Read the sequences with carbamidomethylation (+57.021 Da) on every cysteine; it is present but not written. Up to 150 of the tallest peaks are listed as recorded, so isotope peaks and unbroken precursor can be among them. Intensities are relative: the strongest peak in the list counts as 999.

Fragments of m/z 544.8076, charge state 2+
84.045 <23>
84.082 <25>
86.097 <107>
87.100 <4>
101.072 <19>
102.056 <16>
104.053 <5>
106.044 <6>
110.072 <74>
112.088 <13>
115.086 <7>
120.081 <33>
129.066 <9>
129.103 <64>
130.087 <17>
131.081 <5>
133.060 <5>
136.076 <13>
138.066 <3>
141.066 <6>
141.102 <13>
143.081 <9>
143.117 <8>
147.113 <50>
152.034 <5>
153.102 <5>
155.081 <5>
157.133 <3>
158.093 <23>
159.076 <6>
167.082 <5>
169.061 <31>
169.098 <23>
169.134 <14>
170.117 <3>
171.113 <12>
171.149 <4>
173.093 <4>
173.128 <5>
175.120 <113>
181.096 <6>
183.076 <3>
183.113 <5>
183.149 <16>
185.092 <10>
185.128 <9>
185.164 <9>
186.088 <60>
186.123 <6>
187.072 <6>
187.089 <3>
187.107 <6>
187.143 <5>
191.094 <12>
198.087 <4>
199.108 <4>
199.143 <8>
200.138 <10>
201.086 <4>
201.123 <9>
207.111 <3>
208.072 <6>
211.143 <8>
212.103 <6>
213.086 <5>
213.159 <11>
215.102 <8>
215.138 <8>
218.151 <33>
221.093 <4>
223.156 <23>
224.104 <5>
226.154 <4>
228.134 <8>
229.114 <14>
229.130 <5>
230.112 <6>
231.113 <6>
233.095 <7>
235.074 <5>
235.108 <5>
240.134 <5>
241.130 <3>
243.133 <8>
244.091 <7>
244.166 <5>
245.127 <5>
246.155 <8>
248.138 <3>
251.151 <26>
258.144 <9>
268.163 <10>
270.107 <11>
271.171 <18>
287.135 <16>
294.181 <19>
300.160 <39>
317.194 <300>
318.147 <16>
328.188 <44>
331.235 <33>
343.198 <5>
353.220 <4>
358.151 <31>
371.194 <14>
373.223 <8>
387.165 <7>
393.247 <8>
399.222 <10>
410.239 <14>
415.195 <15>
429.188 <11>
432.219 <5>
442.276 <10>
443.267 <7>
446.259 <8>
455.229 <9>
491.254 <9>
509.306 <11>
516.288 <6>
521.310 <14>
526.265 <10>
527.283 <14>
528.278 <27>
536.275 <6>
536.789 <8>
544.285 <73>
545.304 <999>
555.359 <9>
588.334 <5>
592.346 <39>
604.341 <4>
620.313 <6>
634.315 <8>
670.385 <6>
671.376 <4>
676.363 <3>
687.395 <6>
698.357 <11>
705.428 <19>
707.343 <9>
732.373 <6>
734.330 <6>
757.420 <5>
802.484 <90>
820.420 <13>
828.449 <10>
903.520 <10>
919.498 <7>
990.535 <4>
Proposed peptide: GQTPLAGAVFK (confident)
Monoisotopic mass: 1087.6026 Da
Precursor mass error: -1.8 ppm
Intensity explained: 22%
Bonds covered: 8 of 10
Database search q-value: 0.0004
From protein: Ankyrin repeats (3 copies) (SRIMR7_16680, A0ABY3Z0K8)
Taxon: Streptomyces rimosus
Precursor neutral mass: 1087.601 Da
Fragment ions:
L/I immonium: 86.097
y8: 802.484
y1-H2O: 129.103
b2: 186.088
y1: 147.113
y6: 592.346
F immonium: 120.081
b2-NH3: 169.061
K-NH3 immonium: 84.082
a2: 158.093
Q-NH3 immonium: 84.045
y7: 705.428
y2: 294.181
Q immonium: 101.072
y1-NH3: 130.087
b3: 287.135
y5: 521.310
internal-PLAGA: 410.239
b3-NH3: 270.107
internal-PLAGAV: 509.306
y9: 903.520
internal-GAV: 228.134
y3: 393.247
y9-H2O 2+: 443.267
y7 2+: 353.220
L/I immonium isotope: 87.100
b2 isotope: 187.089

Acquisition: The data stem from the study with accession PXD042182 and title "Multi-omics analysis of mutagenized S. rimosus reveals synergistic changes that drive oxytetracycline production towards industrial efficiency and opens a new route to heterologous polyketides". Species: Streptomyces rimosus subsp. rimosus. Sample details: material: cells. Protease used: trypsin. What were the spectra measured on? Q Exactive HF. Note that fragments of known charge are reported as if singly charged.